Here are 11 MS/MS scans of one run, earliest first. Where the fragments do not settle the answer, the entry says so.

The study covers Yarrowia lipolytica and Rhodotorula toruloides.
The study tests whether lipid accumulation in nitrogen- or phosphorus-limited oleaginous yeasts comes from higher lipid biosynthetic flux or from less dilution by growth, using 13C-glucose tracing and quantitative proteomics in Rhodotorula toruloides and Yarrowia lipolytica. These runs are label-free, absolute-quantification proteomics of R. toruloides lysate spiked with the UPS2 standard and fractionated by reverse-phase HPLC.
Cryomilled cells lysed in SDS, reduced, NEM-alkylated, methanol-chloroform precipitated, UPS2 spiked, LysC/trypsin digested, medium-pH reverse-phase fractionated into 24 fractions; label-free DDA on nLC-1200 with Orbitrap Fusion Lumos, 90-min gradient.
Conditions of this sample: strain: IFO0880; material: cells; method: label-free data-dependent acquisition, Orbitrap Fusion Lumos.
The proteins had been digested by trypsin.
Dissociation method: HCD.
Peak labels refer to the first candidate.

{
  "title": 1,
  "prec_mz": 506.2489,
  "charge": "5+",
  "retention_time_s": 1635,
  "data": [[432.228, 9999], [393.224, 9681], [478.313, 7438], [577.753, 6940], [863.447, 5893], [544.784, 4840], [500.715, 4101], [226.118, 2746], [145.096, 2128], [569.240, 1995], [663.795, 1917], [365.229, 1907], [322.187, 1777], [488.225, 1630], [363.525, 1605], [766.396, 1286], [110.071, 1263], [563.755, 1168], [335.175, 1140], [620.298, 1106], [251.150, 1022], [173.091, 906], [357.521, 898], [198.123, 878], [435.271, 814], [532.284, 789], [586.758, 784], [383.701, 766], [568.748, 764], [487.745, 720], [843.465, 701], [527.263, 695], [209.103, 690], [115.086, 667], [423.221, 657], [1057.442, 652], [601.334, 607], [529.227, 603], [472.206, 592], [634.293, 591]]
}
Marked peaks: {"y5": 532.284, "y6++ +H": 335.175, "y7 +P": 766.396, "y7++": 383.701, "y8 +P": 863.447, "y8++": 432.228, "y10++ +PQ": 544.784, "y10+++": 363.525, "b2 +TA": 173.091, "b12++": 586.758, "b14++ +PG": 663.795, "b19+++": 620.298, "y8-H2O++": 423.221, "y9-NH3++": 487.745, "b12-H2O++": 577.753, "a2": 145.096, "internal PQ-CO": 198.123, "internal PQ": 226.118, "imm H": 110.071}
Proposed sequence: TAPPASHHDSNGPGIPQPPHTAGQR (confidence 0.90)
Modifications: none
Chemical formula: C107H163N37O35
Matched intensity: 54%
Backbone bonds with an ion: 8 of 24
Protein match: Protein transporter SEC24 (FGENESH: predicted gene_9.105, A0A0K3CIY3)
Position in protein: 189-213
Taxon: Rhodotorula toruloides
Measured neutral mass: 2526.208 Da
Residues the ladder does not order: T1-A2, P3-G12, P13-G14, P16-Q17, T21-R25

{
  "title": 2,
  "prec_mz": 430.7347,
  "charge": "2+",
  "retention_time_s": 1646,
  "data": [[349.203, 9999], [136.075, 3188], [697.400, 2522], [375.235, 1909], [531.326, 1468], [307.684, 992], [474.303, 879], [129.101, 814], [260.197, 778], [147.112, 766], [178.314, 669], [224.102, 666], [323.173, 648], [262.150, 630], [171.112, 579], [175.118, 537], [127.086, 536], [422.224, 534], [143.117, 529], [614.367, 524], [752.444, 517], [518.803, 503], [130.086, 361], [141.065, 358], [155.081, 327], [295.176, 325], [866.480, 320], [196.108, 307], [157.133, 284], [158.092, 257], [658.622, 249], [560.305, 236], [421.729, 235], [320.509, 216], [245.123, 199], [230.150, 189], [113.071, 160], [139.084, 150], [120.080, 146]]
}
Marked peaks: no ion series assigned
Proposed sequence: not identified
Measured neutral mass: 859.455 Da

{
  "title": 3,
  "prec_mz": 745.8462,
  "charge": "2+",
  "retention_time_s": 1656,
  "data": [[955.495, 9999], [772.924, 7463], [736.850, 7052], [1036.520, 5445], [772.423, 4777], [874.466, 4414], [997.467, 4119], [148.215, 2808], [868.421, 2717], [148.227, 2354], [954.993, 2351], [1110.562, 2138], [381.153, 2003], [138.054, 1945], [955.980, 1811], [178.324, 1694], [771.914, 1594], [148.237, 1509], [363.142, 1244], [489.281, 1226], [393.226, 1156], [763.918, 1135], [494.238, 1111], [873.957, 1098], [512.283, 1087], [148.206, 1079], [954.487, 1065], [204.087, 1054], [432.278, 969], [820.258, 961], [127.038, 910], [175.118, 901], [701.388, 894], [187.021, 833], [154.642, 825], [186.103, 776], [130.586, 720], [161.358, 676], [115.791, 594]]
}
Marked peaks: {"y1 +R": 175.118, "y5": 489.281, "y8 +YTD": 868.421, "y9 +E": 997.467, "b4": 381.153, "b5 +L": 494.238, "b4-H2O": 363.142, "parent-H2O++": 736.850}
Proposed sequence: EGGHLEYTDSGAVR (confidence 0.90)
Modifications: none
Chemical formula: C62H95N19O24
Matched intensity: 24%
Backbone bonds with an ion: 5 of 13
Measured neutral mass: 1489.678 Da
Residues the ladder does not order: E1-H4, Y7-D9, S10-V13

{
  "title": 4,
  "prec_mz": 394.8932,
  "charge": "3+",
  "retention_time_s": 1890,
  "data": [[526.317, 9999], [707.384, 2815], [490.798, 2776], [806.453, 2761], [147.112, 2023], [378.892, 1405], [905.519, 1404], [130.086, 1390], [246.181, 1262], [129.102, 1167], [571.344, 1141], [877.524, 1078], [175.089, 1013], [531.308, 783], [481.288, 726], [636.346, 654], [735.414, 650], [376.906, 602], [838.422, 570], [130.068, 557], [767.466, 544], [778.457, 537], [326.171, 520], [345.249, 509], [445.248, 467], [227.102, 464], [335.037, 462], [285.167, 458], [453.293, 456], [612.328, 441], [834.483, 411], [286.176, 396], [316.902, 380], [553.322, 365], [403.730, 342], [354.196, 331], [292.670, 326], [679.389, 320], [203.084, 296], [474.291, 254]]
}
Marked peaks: {"y1 +K": 147.112, "y2 +V": 246.181, "y3 +V": 345.249, "y4 +E": 474.291, "y5 +P": 571.344, "y5++": 286.176, "y7 +PV": 767.466, "y9++ +GR": 490.798, "y10++ +A": 526.317, "b2 +MA": 203.084, "b6": 612.328, "b8 +PE": 838.422, "y1-H2O": 129.102, "y1-NH3": 130.086, "a2": 175.089, "internal PE": 227.102, "internal AGR": 285.167, "internal VPE": 326.171}
Proposed sequence: MAGRPVPEVVK (confidence 0.99)
Modifications: none
Chemical formula: C52H91N15O14S
Matched intensity: 59%
Backbone bonds with an ion: 8 of 10
Measured neutral mass: 1181.658 Da
Residues the ladder does not order: G3-R4, P5-V6

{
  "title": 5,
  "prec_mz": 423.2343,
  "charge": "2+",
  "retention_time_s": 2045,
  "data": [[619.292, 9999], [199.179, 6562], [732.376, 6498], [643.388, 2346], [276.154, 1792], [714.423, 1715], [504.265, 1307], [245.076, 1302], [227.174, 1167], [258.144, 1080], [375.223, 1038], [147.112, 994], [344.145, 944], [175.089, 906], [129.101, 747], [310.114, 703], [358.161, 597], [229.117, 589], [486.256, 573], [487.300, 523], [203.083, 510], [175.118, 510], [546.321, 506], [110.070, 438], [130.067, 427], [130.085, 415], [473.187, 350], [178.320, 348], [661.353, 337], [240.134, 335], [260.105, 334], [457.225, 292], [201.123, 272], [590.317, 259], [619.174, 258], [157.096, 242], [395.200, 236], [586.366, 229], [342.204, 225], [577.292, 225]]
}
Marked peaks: {"y1 +K": 147.112, "y2 +E": 276.154, "y3 +V": 375.223, "y4 +E": 504.265, "y5 +D": 619.292, "y6 +L": 732.376, "b2 +LL": 227.174, "b3 +D": 342.204, "y1-H2O": 129.101, "y1-NH3": 130.085, "y2-H2O": 258.144, "y4-H2O": 486.256, "a2": 199.179, "internal LD-CO": 201.123, "internal LD": 229.117, "internal DE": 245.076, "internal DEV": 344.145, "internal LDE": 358.161, "internal LDEV": 457.225, "internal DEVE": 473.187}
Proposed sequence: LLDEVEK (confidence 0.95)
Modifications: none
Chemical formula: C37H64N8O14
Matched intensity: 76%
Backbone bonds with an ion: 6 of 6
Measured neutral mass: 844.454 Da
Residues the ladder does not order: none

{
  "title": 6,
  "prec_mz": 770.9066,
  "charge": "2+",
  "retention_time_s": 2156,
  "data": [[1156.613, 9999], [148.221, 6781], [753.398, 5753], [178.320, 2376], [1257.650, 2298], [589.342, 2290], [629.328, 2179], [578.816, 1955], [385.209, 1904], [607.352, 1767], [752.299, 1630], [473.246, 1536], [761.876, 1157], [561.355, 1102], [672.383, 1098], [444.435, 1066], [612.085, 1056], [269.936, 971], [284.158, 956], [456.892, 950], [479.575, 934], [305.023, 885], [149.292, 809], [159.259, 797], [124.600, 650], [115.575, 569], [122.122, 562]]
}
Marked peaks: {"y11": 1156.613, "y11++": 578.816, "y12 +T": 1257.650, "y12++": 629.328, "b3 +SPV": 284.158, "b4 +T": 385.209}
Proposed sequence: SPVTPASAQNTIAQR (confidence 0.50); none of these (confidence 0.50)
Measured neutral mass: 1539.799 Da

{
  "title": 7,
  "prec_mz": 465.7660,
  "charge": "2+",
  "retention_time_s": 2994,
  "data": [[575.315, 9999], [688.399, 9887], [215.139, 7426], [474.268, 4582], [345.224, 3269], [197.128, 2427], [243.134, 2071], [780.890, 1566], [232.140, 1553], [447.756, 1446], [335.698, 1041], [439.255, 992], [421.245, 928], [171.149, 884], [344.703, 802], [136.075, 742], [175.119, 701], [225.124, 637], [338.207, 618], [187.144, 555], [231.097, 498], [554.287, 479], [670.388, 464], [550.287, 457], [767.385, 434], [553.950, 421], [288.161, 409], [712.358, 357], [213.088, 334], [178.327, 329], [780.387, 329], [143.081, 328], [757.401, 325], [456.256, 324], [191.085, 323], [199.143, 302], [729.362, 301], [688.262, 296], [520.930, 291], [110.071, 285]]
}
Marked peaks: {"y1 +R": 175.119, "y2 +G": 232.140, "y3 +L": 345.224, "y4 +E": 474.268, "y5 +T": 575.315, "y5++": 288.161, "y6 +L": 688.399, "y6++": 344.703, "b2 +EI": 243.134, "y4-H2O": 456.256, "y6-H2O": 670.388, "y6-H2O++": 335.698, "b2-H2O": 225.124, "b3-H2O": 338.207, "b4-H2O": 439.255, "a2": 215.139, "internal TE-H2O": 213.088, "internal TE": 231.097}
Proposed sequence: EILTELGR (confidence 0.95)
Modifications: none
Chemical formula: C40H71N11O14
Matched intensity: 77%
Backbone bonds with an ion: 6 of 7
Measured neutral mass: 929.517 Da
Residues the ladder does not order: E1-I2

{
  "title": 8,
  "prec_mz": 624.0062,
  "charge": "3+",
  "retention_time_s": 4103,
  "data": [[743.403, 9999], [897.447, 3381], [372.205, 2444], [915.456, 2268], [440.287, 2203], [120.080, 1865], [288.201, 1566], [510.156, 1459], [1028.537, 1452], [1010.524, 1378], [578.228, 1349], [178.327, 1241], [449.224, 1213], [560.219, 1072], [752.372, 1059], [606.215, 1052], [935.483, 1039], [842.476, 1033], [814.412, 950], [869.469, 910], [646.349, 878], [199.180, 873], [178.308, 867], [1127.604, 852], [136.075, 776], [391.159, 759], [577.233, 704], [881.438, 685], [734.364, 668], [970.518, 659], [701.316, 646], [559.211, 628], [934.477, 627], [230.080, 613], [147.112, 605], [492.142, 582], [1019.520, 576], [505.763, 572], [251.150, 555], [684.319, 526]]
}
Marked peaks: {"y2 +LR": 288.201, "y6": 646.349, "y7 +P": 743.403, "y7++": 372.205, "y8 +V": 842.476, "b2 +IH": 251.150, "b6": 701.316, "b7 +L": 814.412, "b8 +T": 915.456, "b9 +I": 1028.537, "b10 +V": 1127.604, "b8-H2O": 897.447, "b8-H2O++": 449.224, "b9-H2O": 1010.524, "b9-H2O++": 505.763, "imm Y": 136.075}
Proposed sequence: IHGYTELTIVPTAADLR (confidence 0.99)
Modifications: none
Chemical formula: C84H136N22O26
Matched intensity: 57%
Backbone bonds with an ion: 8 of 16
Measured neutral mass: 1868.997 Da
Residues the ladder does not order: I1-H2, G3-E6, T12-D15, L16-R17

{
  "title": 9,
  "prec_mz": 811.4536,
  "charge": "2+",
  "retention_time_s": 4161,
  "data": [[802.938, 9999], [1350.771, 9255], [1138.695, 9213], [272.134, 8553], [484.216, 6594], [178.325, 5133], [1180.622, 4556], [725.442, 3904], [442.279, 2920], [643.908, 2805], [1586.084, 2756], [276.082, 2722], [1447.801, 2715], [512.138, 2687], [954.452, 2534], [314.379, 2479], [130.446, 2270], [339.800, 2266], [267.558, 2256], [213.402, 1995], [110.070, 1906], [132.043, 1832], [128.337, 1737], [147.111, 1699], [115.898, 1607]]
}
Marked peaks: {"y4": 442.279, "y11": 1138.695, "y13 +PD": 1350.771, "b2 +RD": 272.134, "b4 +PD": 484.216, "b9": 954.452, "b11 +IL": 1180.622, "b14 +PIG": 1447.801, "parent-NH3++": 802.938}
Proposed sequence: RDPDSNGLVILPIGR (confidence 0.90)
Modifications: none
Chemical formula: C70H120N22O22
Matched intensity: 58%
Backbone bonds with an ion: 5 of 14
Measured neutral mass: 1620.893 Da
Residues the ladder does not order: R1-D2, P3-D4, S5-V9, P12-G14

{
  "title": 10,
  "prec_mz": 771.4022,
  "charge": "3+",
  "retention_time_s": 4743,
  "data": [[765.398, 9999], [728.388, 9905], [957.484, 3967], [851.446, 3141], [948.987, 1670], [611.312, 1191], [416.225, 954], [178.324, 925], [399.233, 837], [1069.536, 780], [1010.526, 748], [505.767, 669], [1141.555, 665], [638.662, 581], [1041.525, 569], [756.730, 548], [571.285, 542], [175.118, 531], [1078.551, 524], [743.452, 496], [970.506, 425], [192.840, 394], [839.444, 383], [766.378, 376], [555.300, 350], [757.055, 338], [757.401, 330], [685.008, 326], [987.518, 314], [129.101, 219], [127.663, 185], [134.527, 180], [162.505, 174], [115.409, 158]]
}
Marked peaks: {"y1 +R": 175.118, "y4 +PGS": 416.225, "y9": 987.518, "y16++": 851.446, "y18++ +PD": 957.484, "y18+++": 638.662, "y20+++ +LR": 728.388, "b3 +ELR": 399.233, "b5 +PD": 611.312, "b9": 1010.526, "b9++": 505.767, "b10 +M": 1141.555, "b10++": 571.285, "b17++": 948.987, "b20++ +PGS": 1069.536, "y5-NH3": 555.300, "y8-NH3": 839.444, "y10-NH3": 1041.525, "parent-H2O+++": 765.398}
Proposed sequence: ELRPDTLANMLAMANVRPGSR (confidence 0.90)
Modifications: none
Chemical formula: C96H166N32O30S2
Matched intensity: 87%
Backbone bonds with an ion: 8 of 20
Measured neutral mass: 2311.185 Da
Residues the ladder does not order: L2-R3, P4-D5, T6-N9, L11-A12, M13-R17, P18-S20

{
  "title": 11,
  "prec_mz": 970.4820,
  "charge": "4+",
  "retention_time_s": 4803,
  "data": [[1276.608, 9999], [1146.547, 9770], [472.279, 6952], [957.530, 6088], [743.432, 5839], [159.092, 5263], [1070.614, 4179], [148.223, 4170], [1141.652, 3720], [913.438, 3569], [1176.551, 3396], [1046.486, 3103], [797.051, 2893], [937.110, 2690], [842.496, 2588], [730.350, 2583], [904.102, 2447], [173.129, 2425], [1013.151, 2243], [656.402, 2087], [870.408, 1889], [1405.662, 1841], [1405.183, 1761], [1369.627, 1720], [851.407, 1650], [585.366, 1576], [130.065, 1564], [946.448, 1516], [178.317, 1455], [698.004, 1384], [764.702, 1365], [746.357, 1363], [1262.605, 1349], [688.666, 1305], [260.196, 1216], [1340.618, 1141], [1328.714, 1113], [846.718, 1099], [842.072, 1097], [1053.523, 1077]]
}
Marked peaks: {"y2 +LK": 260.196, "y4 +PD": 472.279, "y5 +L": 585.366, "y6 +A": 656.402, "y7 +S": 743.432, "y8 +V": 842.496, "y9 +D": 957.530, "y10 +L": 1070.614, "y11 +A": 1141.652, "b19++": 1053.523, "b21++ +GE": 1146.547, "b21+++": 764.702, "b22+++ +P": 797.051, "b23++ +Y": 1276.608, "b23+++": 851.407, "b24+++ +W": 913.438, "b25+++ +A": 937.110, "b27+++ +LD": 1013.151, "a2": 173.129, "internal PYWALD": 746.357, "imm W": 159.092}
Proposed sequence: SLPVSKPDEHSTLETHSPYGEPYWALDVSALPDLK (confidence 0.90)
Modifications: none
Chemical formula: C176H264N42O57
Matched intensity: 69%
Backbone bonds with an ion: 13 of 34
Measured neutral mass: 3877.899 Da
Residues the ladder does not order: S1-Y19, G20-E21, P32-D33, L34-K35